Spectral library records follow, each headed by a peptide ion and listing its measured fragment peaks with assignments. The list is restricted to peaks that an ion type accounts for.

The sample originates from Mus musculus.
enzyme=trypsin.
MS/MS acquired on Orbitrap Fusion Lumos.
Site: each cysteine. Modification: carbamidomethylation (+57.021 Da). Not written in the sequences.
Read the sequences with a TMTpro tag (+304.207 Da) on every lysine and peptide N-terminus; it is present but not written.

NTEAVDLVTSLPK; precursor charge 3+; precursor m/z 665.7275
[102.055,0.074] immonium E
[201.125,0.080] int. VT
[274.691,0.079] y2^2+
[305.217,0.163] intact tag
[451.322,0.285] y1
[502.294,0.095] b2-H2O
[548.375,1.000] y2
[649.350,0.381] b3
[720.386,0.466] b4
[819.459,0.140] b5
[934.484,0.904] b6
[1047.578,0.093] b7
Match confidence: near certain, 99%

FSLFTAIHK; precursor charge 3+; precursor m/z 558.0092
[110.072,1.000] immonium H
[120.081,0.780] immonium F
[294.694,0.293] y2^2+
[305.216,0.255] intact tag
[451.323,0.773] y1
[452.277,0.077] b1
[521.309,0.085] b2-H2O
[539.317,0.340] b2
[624.407,0.093] a3
[634.394,0.069] b3-H2O
[652.403,0.494] b3
[701.462,0.060] y3
[772.500,0.052] y4
[799.469,0.243] b4
[882.511,0.135] b5-H2O
[900.523,0.128] b5
[953.553,0.089] b6-H2O
[971.555,0.069] b6
Match confidence: near certain, 99%